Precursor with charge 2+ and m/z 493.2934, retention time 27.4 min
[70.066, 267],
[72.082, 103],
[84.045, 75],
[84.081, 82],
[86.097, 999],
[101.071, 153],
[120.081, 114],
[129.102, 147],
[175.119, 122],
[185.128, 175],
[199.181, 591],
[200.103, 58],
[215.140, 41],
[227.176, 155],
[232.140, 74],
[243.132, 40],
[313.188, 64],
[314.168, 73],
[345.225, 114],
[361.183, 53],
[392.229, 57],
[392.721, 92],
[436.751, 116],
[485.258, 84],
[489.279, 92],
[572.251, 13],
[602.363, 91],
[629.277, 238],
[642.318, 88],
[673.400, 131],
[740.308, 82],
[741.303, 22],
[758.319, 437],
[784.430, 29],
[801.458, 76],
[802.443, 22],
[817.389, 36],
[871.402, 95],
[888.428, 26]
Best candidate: LAQALKEGR
Reliability: very high
Mods: none | Theoretical neutral mass: 984.5716 Da | Precursor mass error: +0.6 ppm | Bonds covered: 8 of 8 | Neutral mass: 984.572 Da | Specificity: one end was not made by the enzyme | Order taken from the database: none
Peak identities:
| m/z | ion |
|---|---|
| 175.12 | y1 |
| 232.14 | y2 |
| 361.18 | y3 |
| 489.28 | y4 |
| 602.36 | y5 |
| 673.40 | y6 |
| 801.46 | y7 |
| 436.75 | y8++ |
| 185.13 | b2 |
| 313.19 | b3 |
| 784.43 | y7-NH3 |
| 392.23 | y7-H2O++ |
| 392.72 | y7-NH3++ |
| 200.10 | AQ internal |
| 84.05 | imm. E-H2O |
| 84.08 | imm. K-NH3 |
| 86.10 | imm. L/I |
| 101.07 | imm. Q |

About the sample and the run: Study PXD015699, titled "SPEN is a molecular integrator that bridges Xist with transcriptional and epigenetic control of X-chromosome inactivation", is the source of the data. Source organism: Mus musculus. Experimental condition: material: nuclear extract; extract: GFP-trap immunoprecipitate. Digestion protease: trypsin. Precursors were fragmented using HCD; instrument: Q Exactive HF-X.